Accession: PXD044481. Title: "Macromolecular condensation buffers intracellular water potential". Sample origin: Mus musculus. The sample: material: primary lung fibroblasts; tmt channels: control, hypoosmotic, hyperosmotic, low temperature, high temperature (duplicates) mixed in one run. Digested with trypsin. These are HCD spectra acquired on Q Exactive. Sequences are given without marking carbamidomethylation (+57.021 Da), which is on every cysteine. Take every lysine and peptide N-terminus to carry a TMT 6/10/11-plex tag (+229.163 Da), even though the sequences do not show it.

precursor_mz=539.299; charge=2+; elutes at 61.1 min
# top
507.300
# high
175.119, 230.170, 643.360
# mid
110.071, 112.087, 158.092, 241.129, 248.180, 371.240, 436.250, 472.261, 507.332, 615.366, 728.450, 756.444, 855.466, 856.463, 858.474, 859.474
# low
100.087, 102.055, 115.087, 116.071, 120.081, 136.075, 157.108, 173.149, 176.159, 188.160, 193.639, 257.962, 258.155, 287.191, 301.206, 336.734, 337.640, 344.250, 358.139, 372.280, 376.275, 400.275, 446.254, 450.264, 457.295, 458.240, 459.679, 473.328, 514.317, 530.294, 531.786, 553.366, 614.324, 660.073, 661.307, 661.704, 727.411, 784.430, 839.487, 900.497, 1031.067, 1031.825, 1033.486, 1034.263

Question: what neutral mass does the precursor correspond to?
Take the m/z, subtract 1.00728, multiply what remains by 2, and you get 1076.583 Da.

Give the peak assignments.
E immonium 102.055
R-NH3 immonium 112.087
y1-H2O+ 157.108
y1-NH3+ 158.092
y1+ 175.119
intact tag 230.170
y2-CH4SO+ 258.155
b1+ 287.191
y3-CH4SO+ 371.240
a2+ 372.280
b2+ 400.275
b3+ 457.295
precursor-CH4SO++ 507.300
b4+ 514.317
precursor-H2O++ 530.294
y6-CH4SO+ 614.324
a5+ 615.366
b5+ 643.360
y7-CH4SO+ 727.411
a6+ 728.450
b6+ 756.444

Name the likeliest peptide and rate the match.
GLGGELM[+15.9949]R - 99%

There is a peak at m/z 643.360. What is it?
Peak m/z 643.360 -> b5+: the first 5 residues (GLGGE), charge 1+.

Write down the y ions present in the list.
y1.

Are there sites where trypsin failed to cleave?
Missed sites: 0.

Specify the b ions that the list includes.
b1, b2, b3, b4, b5 and b6.